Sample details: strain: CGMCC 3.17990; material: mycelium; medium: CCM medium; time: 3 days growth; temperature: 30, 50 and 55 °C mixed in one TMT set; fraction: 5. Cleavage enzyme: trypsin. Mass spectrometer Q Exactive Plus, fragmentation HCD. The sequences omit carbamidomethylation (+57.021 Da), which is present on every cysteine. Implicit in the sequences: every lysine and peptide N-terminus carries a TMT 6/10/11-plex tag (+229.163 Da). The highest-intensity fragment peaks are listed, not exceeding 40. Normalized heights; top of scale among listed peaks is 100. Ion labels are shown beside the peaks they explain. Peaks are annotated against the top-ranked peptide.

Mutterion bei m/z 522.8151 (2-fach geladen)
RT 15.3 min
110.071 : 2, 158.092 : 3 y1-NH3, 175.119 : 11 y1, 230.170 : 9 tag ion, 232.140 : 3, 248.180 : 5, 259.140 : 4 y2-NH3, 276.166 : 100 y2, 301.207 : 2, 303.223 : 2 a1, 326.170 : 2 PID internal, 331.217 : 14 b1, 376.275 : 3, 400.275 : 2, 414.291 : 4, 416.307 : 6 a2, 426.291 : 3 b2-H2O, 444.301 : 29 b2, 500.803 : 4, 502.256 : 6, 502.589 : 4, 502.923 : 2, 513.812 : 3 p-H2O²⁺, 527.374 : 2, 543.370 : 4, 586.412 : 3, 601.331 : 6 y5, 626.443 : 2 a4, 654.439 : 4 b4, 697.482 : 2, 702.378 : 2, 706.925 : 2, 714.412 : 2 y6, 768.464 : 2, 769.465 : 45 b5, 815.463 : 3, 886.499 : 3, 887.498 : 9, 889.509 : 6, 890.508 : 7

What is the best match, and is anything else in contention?
TIPIDTR [0.95]